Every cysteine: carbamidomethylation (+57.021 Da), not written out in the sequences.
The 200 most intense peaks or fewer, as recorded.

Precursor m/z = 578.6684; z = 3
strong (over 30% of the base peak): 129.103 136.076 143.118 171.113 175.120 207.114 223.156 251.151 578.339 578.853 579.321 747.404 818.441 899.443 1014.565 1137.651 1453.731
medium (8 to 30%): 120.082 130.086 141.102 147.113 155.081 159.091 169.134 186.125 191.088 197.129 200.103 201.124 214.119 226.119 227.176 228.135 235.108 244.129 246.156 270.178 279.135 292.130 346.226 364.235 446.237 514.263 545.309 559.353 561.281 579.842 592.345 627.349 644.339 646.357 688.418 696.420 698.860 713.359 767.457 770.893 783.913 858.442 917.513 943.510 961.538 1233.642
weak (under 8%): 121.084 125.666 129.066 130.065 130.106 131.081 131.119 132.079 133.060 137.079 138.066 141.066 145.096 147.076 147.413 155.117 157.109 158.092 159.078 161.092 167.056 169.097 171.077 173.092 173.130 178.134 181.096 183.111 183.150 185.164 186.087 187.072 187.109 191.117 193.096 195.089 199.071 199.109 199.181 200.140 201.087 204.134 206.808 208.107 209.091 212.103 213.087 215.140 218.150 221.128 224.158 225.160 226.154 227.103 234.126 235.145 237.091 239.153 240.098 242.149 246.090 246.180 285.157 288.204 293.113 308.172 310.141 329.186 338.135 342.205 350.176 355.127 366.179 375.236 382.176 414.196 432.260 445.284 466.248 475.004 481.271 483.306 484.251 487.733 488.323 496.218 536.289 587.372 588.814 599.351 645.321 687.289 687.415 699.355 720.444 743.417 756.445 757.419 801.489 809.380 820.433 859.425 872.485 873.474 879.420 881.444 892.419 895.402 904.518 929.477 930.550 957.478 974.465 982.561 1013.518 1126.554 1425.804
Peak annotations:
175.120	y1
246.156	y2
446.237	y4
545.309	y5
646.357	y6
747.404	y7
818.441	y8
917.513	y9
1014.565	y10
251.151	b2
364.235	b3
592.345	b5
720.444	b6
157.109	y1-H2O
158.092	y1-NH3
346.226	b3-H2O
223.156	a2
342.205	int(LLD)
224.158	a2 M+1
Leading candidate: HLLLDKPVATTVAEAR - very high
Elemental formula: C77H132N22O23
Error: -0.1 ppm
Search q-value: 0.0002
Observed mass: 1732.983 Da
Residues whose order the peaks leave open: H1-L2, L4-D5, A13-E14

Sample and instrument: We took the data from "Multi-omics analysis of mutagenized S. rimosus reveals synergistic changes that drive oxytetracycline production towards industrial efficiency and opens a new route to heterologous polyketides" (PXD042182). Origin (species): Streptomyces rimosus subsp. rimosus. Experimental condition: material: cells. Digested with trypsin. The measurements were made on Q Exactive HF. Fragments with a clear isotope pattern were recalculated as singly charged ions.